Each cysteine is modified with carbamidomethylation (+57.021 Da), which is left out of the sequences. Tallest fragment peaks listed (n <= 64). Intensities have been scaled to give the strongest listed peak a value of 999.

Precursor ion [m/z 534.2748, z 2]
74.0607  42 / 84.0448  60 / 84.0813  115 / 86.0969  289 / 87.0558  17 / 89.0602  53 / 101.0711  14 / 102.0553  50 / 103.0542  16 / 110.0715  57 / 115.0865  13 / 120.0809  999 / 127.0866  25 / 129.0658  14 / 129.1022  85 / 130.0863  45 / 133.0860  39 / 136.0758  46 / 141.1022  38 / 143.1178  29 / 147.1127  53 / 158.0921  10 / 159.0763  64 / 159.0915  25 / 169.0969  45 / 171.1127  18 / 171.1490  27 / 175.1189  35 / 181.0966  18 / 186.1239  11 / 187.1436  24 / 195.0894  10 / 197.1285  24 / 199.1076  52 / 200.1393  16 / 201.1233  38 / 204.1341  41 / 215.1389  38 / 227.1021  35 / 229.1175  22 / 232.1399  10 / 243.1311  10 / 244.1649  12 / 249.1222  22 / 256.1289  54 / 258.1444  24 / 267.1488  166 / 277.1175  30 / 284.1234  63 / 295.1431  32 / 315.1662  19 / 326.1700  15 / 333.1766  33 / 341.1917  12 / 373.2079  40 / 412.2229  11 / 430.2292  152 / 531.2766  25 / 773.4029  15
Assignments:
y1 147.1127
y2 204.1341
y6 773.4029
b2 295.1431
y1-H2O 129.1022
y1-NH3 130.0863
y2-H2O 186.1239
a2 267.1488
internal FE-CO 249.1222
internal FE 277.1175
Imm-E-H2O 84.0448
Imm-K-NH3 84.0813
Imm-E 102.0553
Imm-H 110.0715
Imm-F 120.0809
Match: FFERHFGK (75%); alternatively something unlisted (25%)
Neutral mass: 1066.535 Da

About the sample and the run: Digest: trypsin. The fragments were produced by HCD.